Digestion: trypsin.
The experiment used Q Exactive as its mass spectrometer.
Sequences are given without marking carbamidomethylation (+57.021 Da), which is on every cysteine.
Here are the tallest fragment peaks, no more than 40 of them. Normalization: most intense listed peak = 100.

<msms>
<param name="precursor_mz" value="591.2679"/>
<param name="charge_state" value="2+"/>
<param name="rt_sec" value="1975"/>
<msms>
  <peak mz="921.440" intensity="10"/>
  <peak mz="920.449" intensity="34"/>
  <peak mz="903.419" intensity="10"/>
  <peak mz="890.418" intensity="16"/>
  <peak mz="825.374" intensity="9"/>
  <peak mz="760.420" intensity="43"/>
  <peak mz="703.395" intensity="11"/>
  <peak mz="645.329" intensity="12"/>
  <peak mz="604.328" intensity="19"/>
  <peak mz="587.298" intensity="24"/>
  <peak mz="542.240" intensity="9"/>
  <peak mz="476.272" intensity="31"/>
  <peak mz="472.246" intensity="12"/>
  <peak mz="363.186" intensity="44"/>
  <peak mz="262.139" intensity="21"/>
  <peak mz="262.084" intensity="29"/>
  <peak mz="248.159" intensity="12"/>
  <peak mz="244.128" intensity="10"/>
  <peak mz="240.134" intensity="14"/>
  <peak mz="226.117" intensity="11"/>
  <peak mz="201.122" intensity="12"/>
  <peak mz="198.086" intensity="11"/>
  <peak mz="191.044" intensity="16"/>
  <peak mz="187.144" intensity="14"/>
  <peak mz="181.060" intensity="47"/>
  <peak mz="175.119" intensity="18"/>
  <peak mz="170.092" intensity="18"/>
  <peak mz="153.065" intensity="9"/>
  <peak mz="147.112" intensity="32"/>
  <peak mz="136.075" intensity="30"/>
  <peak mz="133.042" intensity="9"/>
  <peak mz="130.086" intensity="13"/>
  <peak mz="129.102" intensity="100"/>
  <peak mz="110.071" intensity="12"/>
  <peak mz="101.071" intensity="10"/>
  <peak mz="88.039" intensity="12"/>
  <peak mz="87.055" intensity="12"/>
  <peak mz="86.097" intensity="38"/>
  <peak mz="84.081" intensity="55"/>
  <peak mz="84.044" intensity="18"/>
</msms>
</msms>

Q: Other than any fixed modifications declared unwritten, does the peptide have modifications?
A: Yes, the peptide has oxidation on M2.

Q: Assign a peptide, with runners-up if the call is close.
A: NM(ox)CGVQLTDK
Est. probability: 99%

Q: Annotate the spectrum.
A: 84.044 imm Q-17; 84.081 imm K-17; 86.097 imm L/I; 87.055 a1; 88.039 imm D; 101.071 imm Q; 129.102 y1-18; 130.086 y1-17; 133.042 imm C(cam); 147.112 y1; 198.086 b2-64; 244.128 y2-18; 262.084 b2; 262.139 y2; 363.186 y3; 476.272 y4; 587.298 y5-17; 604.328 y5; 703.395 y6; 760.420 y7; 903.419 y8-17; 920.449 y8